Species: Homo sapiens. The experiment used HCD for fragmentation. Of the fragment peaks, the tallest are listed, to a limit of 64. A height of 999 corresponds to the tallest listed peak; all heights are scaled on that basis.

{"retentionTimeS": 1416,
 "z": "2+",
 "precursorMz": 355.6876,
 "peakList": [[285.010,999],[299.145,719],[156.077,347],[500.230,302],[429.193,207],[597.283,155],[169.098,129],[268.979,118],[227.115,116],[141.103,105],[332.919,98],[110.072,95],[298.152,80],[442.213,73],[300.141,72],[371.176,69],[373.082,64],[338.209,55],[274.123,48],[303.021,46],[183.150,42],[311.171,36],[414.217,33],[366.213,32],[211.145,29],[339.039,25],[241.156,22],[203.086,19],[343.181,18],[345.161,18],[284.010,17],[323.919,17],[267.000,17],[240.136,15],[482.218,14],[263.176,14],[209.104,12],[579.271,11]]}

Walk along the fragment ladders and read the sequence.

Taking the precursor at m/z 355.6876 with its charge of 2+, we get a neutral mass of 709.361 Da.

y series, read from the C-terminus, beginning at water plus a proton (19.018):
y1 156.077: +137.059 = H
y2 227.115: +71.038 = A
y3 298.152: +71.037 = A
y4 429.193: +131.041 = M
y5 500.230: +71.037 = A
y6 597.283: +97.053 = P
From the last y ion to the intact peptide (MH+): 113.08 = L/I

Spectrum assigned to IPAMAAH (calc. 709.358 Da). Telling L from I takes more than these masses.

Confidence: 99%
Annotation: 156.08 y1, 227.12 y2, 298.15 y3, 429.19 y4, 500.23 y5, 597.28 y6, 299.15 y6++, 211.15 b2, 209.10 y2-H2O, 183.15 a2, 141.10 internal-PA-CO, 169.10 internal-PA, 203.09 internal-AM, 274.12 internal-AMA, 300.14 internal-PAM, 345.16 internal-AMAA, 371.18 internal-PAMA, 442.21 internal-PAMAA, 110.07 immonium H